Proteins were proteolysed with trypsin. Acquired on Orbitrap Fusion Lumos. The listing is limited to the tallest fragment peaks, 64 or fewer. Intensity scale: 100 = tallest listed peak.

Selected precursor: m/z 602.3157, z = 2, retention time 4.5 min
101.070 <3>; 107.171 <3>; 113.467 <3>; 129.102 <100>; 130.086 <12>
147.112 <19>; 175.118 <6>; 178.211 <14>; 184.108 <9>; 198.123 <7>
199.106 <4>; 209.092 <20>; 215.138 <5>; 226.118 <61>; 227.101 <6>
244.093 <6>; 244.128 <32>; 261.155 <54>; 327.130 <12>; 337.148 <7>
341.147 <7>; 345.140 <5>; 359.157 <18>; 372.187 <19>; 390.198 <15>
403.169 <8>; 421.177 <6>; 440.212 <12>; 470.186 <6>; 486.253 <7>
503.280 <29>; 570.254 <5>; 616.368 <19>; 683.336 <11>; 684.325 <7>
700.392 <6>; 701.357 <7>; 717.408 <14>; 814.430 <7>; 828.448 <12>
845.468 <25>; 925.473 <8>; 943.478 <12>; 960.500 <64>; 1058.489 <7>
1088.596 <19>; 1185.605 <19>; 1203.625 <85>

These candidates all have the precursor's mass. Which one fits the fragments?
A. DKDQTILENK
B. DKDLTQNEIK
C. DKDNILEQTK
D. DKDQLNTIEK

Candidate A: DKDQTILENK.

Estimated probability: 99%
Peak annotations:
mz,ion
101.07,Imm-Q
129.10,y1-H2O
130.09,y1-NH3
147.11,y1
215.14,internal-TI
226.12,b2-H2O
227.10,b2-NH3
244.09,internal-DQ
244.13,b2
261.16,y2
327.13,internal-DQT-H2O
341.15,b3-H2O
345.14,internal-DQT
359.16,b3
372.19,y3-H2O
390.20,y3
470.19,b4-NH3
486.25,y4-NH3
503.28,y4
570.25,b5-H2O
616.37,y5
683.34,b6-H2O
684.33,b6-NH3
700.39,y6-NH3
701.36,b6
717.41,y6
814.43,b7
828.45,y7-NH3
845.47,y7
925.47,b8-H2O
943.48,b8
960.50,y8
1088.60,y9
1203.63,parent